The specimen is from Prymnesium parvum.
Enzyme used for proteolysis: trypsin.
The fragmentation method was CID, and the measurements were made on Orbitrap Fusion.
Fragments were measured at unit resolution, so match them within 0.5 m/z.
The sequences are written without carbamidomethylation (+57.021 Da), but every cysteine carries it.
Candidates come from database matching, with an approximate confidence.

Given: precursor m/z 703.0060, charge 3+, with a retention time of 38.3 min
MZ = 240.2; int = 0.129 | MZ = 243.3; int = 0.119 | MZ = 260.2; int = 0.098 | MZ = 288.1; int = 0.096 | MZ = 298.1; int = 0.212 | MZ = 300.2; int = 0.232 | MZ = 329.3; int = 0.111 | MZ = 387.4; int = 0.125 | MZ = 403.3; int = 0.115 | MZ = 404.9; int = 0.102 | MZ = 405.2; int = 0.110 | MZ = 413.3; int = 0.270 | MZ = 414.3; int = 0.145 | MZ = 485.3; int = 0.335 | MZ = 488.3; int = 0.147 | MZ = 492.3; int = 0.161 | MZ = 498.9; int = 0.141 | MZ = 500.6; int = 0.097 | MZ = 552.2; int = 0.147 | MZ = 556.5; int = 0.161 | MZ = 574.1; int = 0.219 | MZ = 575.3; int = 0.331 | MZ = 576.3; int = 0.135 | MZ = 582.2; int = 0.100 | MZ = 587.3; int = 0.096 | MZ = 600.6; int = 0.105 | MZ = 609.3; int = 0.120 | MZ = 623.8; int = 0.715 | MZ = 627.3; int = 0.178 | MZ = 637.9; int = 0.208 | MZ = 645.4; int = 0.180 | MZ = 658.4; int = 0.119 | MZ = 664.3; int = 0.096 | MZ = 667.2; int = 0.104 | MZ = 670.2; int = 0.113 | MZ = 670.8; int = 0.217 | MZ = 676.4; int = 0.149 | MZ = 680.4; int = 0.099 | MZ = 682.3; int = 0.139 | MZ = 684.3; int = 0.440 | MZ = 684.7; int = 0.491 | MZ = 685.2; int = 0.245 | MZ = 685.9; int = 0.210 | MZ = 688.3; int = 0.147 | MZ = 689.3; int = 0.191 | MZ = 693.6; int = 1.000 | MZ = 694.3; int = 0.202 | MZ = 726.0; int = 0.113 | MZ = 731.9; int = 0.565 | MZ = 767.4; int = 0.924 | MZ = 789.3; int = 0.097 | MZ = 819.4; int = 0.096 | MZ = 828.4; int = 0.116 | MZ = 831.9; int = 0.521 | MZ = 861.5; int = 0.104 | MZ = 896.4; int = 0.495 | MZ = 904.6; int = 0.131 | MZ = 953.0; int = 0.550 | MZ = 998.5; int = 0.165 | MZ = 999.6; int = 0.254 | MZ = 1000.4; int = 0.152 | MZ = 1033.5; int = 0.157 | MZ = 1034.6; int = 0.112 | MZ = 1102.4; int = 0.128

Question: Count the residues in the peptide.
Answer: A total of 21 residues.

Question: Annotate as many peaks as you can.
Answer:
298.1,b3-H2O
488.3,y15+++
574.1,y5 or b5
575.3,y12++
623.8,y13++
627.3,b6-H2O
682.3,b14++
688.3,y14++
731.9,y15++
767.4,y16++ or b16++
831.9,y17++
896.4,y18++
953.0,y19++
1102.4,b11

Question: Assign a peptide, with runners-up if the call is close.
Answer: TTLEEASEPSGSSSAVSRPSK (0.99)

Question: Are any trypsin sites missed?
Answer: No site was missed.

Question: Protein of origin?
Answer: RING-type E3 ubiquitin transferase (AB1Y20_001788, A0AB34KCD7), residues 29 to 49.